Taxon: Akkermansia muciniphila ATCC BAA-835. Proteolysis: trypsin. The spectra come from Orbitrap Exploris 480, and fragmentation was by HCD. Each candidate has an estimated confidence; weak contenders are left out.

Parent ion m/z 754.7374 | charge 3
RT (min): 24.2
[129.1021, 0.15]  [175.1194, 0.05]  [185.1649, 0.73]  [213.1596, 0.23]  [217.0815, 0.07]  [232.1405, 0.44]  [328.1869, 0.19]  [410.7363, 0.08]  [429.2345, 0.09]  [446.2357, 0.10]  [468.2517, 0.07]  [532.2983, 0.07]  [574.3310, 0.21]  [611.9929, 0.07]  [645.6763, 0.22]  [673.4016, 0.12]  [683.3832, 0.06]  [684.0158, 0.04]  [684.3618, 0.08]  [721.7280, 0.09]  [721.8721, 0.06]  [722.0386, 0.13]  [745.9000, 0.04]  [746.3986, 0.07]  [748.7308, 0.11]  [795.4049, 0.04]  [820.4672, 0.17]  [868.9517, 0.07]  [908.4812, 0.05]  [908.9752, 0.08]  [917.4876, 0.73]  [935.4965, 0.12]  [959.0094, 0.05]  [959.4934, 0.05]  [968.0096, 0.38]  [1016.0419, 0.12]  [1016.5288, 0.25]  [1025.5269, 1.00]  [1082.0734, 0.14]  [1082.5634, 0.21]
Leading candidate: VIDTPGMRVTEKDFVKVDGR
Certainty: very strong
Modified residues: none; Calculated monoisotopic mass: 2261.1838 Da; Precursor mass error: +2.9 ppm; Intensity explained: 87%; Backbone bonds with an ion: 13 of 19; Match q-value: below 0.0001; Protein: Pseudouridine synthase (Amuc_0242, B2UMD6); Residues: 46-65; Order not shown by the fragments: G6-E11, V17-D18
Peak annotations: y1 (175.1194), y2 (232.1405), y4 (446.2357), y5 (574.3310), y6 (673.4016), y7 (820.4672), y7^2 (410.7363), y8 (935.4965), y8^2 (468.2517), y9^2 (532.2983), y15^2 (868.9517), y16^2 (917.4876), y17^2 (968.0096), y17^3 (645.6763), y18^2 (1025.5269), y18^3 (684.0158), y19^2 (1082.0734), b2 (213.1596), b3 (328.1869), b4 (429.2345), b13^2 (721.8721), b14^2 (795.4049), b18^2 (1016.0419), y16-18^2 (908.4812), y17-18^2 (959.0094), y17-17^2 (959.4934), y18-18^2 (1016.5288), a2 (185.1649), precursor-18^3 (748.7308), internal DT (217.0815), y16-18^2 isotope (908.9752)